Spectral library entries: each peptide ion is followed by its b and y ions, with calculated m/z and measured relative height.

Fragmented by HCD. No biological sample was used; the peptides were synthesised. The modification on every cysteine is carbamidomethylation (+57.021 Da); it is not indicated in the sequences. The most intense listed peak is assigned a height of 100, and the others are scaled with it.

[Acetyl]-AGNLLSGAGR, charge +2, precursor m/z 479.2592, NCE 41
447.23 | 100 "y5"
560.32 | 77 "y6"
175.12 | 68 "y1"
285.12 | 52 "b3"
360.20 | 21 "y4"
673.40 | 18 "y7"
171.08 | 15 "b2"
398.20 | 15 "b4"
232.14 | 7 "y2"
303.18 | 6 "y3"
844.46 | 4 "y9"
787.44 | 3 "y8"

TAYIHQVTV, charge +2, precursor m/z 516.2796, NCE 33
173.09 | 100 "b2"
219.13 | 90 "y2"
714.36 | 70 "b6"
813.43 | 41 "b7"
118.09 | 39 "y1"
583.32 | 33 "y5"
586.30 | 30 "b5"
110.07 | 26 "imm(H)"
859.47 | 25 "y7"
336.16 | 24 "b3"
357.68 | 13 "b6^2"
407.22 | 10 "b7^2"
449.24 | 8 "b4"
696.40 | 8 "y6"
930.50 | 8 "y8"
914.47 | 7 "b8"
446.26 | 5 "y4"
457.74 | 3 "b8^2"

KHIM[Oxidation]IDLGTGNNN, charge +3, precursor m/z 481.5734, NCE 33
133.06 | 100 "y1"
377.70 | 27 "b6^2"
754.39 | 16 "b6"
379.25 | 12 "b3"
266.16 | 9 "b2"
462.75 | 8 "b8^2"
526.28 | 8 "b4"
247.10 | 7 "y2"
434.24 | 7 "b7^2"
924.50 | 7 "b8"
639.36 | 6 "b5"
513.28 | 5 "b9^2"
867.48 | 5 "b7"
263.64 | 4 "b4^2"
541.79 | 3 "b10^2"
320.19 | 2 "b5^2"
598.81 | 2 "b11^2"
1082.57 | 2 "b10"
1025.54 | 1 "b9"